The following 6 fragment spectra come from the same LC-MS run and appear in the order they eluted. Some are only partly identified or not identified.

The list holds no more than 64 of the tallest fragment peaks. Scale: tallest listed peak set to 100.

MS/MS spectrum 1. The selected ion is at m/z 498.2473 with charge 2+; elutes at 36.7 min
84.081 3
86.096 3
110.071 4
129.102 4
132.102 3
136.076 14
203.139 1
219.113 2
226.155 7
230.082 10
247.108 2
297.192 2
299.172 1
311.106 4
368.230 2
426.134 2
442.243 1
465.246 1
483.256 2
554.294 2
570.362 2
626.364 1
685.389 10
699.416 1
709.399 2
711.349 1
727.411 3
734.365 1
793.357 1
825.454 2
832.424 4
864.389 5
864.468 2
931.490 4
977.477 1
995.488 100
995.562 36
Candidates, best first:
1) YM[Oxidation]DAPKAAL | 95%
Molecular formula: C44H70N10O14S; Order taken from the database: A4-A7
Ions assigned:
84.081,imm. K-NH3
86.096,imm. L/I
132.102,y1
136.076,imm. Y
203.139,y2
247.108,b2-CH4SO
297.192,int APK
311.106,b2
368.230,int APKA
426.134,b3
570.362,y6
685.389,y7
793.357,b7
832.424,y8
864.389,b8
995.488,precursor
Another precursor seems to contribute: AVDRAITHL [z=2] - b4 442.243, b6 626.364, b7 727.411, y7 825.454, b8 864.468

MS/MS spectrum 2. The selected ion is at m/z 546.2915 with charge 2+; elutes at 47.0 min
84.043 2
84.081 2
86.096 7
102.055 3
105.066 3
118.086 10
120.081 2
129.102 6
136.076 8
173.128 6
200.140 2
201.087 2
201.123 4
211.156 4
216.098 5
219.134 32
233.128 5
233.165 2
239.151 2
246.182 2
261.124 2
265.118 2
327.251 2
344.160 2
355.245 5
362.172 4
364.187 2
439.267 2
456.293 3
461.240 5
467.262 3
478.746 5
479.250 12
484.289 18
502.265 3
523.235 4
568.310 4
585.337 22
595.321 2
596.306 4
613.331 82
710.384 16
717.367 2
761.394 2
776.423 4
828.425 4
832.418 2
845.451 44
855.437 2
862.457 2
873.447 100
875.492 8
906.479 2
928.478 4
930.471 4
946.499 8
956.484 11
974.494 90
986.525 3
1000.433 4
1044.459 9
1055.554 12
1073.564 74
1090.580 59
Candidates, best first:
1) RVVEEPYTV | 99%
Molecular formula: C49H78N12O16; Order taken from the database: R1-V3
Ions assigned:
84.043,imm. E-H2O
102.055,imm. E
118.086,y1
136.076,imm. Y
201.123,y2-H2O
219.134,y2
233.128,int PY-CO
239.151,b2-NH3
261.124,int PY
265.118,int YT
327.251,a3
344.160,int PYT-H2O
355.245,b3
362.172,int PYT
364.187,y3-H2O
456.293,a4
461.240,y4-H2O
467.262,b4-NH3
478.746,b8-H2O++
479.250,y4
484.289,b4
585.337,a5
595.321,b5-H2O
596.306,b5-NH3
613.331,b5
710.384,b6
845.451,a7
855.437,b7-H2O
873.447,b7
946.499,a8
956.484,b8-H2O
974.494,b8

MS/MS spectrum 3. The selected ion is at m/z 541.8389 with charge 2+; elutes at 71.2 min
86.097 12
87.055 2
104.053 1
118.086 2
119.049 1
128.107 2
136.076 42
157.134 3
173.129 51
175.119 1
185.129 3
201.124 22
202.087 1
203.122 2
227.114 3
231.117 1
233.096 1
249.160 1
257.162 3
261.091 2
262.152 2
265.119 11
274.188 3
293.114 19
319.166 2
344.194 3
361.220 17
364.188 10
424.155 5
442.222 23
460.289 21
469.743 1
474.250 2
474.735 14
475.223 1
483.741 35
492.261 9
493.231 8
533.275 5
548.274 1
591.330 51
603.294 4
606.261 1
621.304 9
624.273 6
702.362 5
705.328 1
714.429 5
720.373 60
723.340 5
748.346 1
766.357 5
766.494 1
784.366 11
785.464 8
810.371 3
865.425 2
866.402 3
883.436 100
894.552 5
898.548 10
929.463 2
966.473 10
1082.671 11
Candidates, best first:
1) ALLAGRALQGL | 65%
2) anything else | 35%
Ions assigned:
86.097,imm. L/I
157.134,a2
185.129,b2
714.429,y7
766.494,b8
785.464,y8
894.552,b9
898.548,y9
1082.671,precursor
Another precursor seems to contribute: SLYEMVSRV [z=2] - y1 118.086, b2 201.124, y2 274.188, y3 361.220, b3 364.188, y4 460.289, b4 493.231, y5 591.330, b5 624.273, y6 720.373, b6 723.340, b7 810.371, y7 883.436, b8 966.473

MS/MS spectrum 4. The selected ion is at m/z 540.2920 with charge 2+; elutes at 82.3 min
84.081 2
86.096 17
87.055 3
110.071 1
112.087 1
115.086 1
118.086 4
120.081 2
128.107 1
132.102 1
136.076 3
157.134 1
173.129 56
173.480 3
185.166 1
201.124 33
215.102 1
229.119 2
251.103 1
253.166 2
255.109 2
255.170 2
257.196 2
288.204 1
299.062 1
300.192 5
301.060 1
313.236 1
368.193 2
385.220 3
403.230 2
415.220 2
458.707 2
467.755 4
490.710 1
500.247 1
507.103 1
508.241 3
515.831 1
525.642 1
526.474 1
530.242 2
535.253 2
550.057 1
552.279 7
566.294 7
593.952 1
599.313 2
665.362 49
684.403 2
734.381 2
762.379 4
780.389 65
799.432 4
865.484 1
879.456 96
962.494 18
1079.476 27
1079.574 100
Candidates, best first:
1) SLVDIRDYV | 99%
Molecular formula: C48H78N12O16; Order taken from the database: S1-L2
Ions assigned:
86.096,imm. L/I
112.087,imm. R-NH3
118.086,y1
136.076,imm. Y
173.129,a2
201.124,b2
215.102,int VD
229.119,int DI
300.192,b3
385.220,int DIR
415.220,b4
500.247,int DIRD
535.253,y4-NH3
552.279,y4
665.362,y5
684.403,b6
762.379,y6-H2O
780.389,y6
799.432,b7
879.456,y7
962.494,b8
1079.574,precursor

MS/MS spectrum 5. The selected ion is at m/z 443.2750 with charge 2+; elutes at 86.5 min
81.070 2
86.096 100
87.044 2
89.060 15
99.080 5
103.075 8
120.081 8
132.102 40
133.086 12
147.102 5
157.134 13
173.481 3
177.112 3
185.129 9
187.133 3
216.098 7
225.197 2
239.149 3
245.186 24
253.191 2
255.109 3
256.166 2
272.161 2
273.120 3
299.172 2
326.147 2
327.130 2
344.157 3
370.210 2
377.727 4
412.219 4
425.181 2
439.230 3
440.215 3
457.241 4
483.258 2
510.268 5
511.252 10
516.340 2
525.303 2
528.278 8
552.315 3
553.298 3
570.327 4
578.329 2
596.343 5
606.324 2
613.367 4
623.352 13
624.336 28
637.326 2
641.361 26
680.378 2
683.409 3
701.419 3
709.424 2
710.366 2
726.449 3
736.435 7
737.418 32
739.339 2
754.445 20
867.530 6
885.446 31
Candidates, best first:
1) QLQSALLI | 70%
2) AINSAAILL | 10%
3) anything else | 20%
The fragments do not clearly separate these candidates.
Ions assigned (best match):
86.096,imm. L/I
132.102,y1
157.134,int AL-CO
185.129,int AL
216.098,int QS
245.186,y2
272.161,int SAL
370.210,b3
439.230,b4-H2O
440.215,b4-NH3
457.241,b4
510.268,b5-H2O
511.252,b5-NH3
516.340,y5
528.278,b5
613.367,a6
623.352,b6-H2O
624.336,b6-NH3
641.361,b6
726.449,a7
736.435,b7-H2O
737.418,b7-NH3
754.445,b7

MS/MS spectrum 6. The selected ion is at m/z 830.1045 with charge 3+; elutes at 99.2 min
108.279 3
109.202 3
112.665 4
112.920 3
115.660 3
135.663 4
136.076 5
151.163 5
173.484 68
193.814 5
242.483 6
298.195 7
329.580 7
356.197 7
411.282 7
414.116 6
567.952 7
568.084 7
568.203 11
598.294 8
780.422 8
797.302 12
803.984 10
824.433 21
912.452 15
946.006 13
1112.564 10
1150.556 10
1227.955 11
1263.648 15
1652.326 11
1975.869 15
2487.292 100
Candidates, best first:
1) KLDSLLSDYDILSLSNIQQHSV | 90%
Molecular formula: C109H178N28O38; Order taken from the database: K1-D10, S13-L14, S15-N16, Q18-V22
Ions assigned:
136.076,imm. Y
356.197,y6++
598.294,y5
780.422,b14-NH3++
824.433,precursor-NH3+++
912.452,y8
946.006,b17++
1112.564,y10
1150.556,b10
1263.648,b11

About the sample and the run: The sample material stems from Homo sapiens. Experimental condition: run type: fraction series; strain: SK-N-MC expressing HLA-A*02:01; material: cells; health: Ewing sarcoma; treatment: untreated; extract: HLA class I peptides (bb7.2 immunoprecipitation); fraction: 6. Sample preparation did not include digestion with a protease. Instrument of acquisition: Orbitrap Fusion.